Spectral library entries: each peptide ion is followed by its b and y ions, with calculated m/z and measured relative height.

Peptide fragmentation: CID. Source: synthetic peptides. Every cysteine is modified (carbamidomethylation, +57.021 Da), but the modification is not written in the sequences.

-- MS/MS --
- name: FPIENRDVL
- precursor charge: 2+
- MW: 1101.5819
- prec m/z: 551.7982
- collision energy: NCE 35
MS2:
478.2640: 100 <y8(2+)>
486.2509: 54 <b8(2+)>
858.4680: 41 <y7>
745.3839: 37 <y6>
436.7167: 30 <b7(2+)>
616.3413: 19 <y5>
487.2551: 19 <b4>
245.1284: 11 <b2>
429.7376: 10 <y7(2+)>
358.2125: 6 <b3>
955.5208: 6 <y8>
971.4945: 5 <b8>
872.4261: 4 <b7>
502.2984: 3 <y4>
757.3992: 2 <b6>
231.1703: 2 <y2>
379.2032: 1 <b6(2+)>
601.2980: 1 <b5>
373.1956: 1 <y6(2+)>
346.1973: 1 <y3>

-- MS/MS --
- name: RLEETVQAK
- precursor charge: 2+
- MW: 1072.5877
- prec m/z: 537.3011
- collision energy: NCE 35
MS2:
856.4523: 100 <b7>
528.2776: 86 <b4>
728.3937: 74 <b6>
927.4894: 67 <b8>
629.3253: 33 <b5>
218.1499: 27 <y2>
399.2350: 15 <b3>
346.2085: 11 <y3>
464.2484: 11 <b8(2+)>
428.7298: 9 <b7(2+)>
364.7005: 9 <b6(2+)>
546.3246: 9 <y5>
675.3672: 7 <y6>
445.2769: 7 <y4>
917.4938: 5 <y8>
804.4098: 3 <y7>
270.1924: 3 <b2>
315.1663: 2 <b5(2+)>
338.1872: 1 <y6(2+)>
223.1421: 1 <y4(2+)>

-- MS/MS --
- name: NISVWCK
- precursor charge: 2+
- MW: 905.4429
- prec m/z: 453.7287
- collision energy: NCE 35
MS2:
679.3232: 100 <y5>
228.1343: 27 <b2>
493.2228: 10 <y3>
592.2912: 6 <y4>
315.1663: 2 <b3>
760.3447: 2 <b6>
414.2347: 2 <b4>
307.1435: 1 <y2>
147.1128: 1 <y1>
600.3140: 1 <b5>
792.4073: 1 <y6>
340.1653: 1 <y5(2+)>

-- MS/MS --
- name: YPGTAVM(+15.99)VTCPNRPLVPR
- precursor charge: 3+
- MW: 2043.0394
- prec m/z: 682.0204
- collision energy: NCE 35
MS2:
892.4689: 100 <y16(2+)>
654.8639: 52 <y11(2+)>
813.4343: 50 <y14(2+)>
777.9158: 49 <y13(2+)>
728.3816: 46 <y12(2+)>
605.3297: 24 <y10(2+)>
863.9582: 21 <y15(2+)>
589.2980: 17 <b6>
554.8058: 13 <y9(2+)>
940.9953: 10 <y17(2+)>
474.7905: 7 <y8(2+)>
581.3770: 7 <y5>
490.2296: 6 <b5>
732.3421: 4 <b13(2+)>
886.9448: 4 <b16(2+)>
261.1234: 4 <b2>
851.5210: 4 <y7>
419.1925: 4 <b4>
426.2641: 4 <y7(2+)>
736.3334: 4 <b7>
835.4019: 3 <b8>
318.1448: 3 <b3>
837.4105: 2 <b15(2+)>
935.4711: 2 <b17(2+)>
737.4781: 2 <y6>
948.5737: 2 <y8>
272.1717: 1 <y2>
1096.4802: 1 <b10>
371.2401: 1 <y3>
369.2427: 1 <y6(2+)>
484.3242: 1 <y4>
1193.5330: 1 <b11>
291.1921: 1 <y5(2+)>
1108.6044: 1 <y9>
1209.6521: 1 <y10>
1554.8243: 1 <y13>
1307.5759: 1 <b12>
1308.7205: 1 <y11>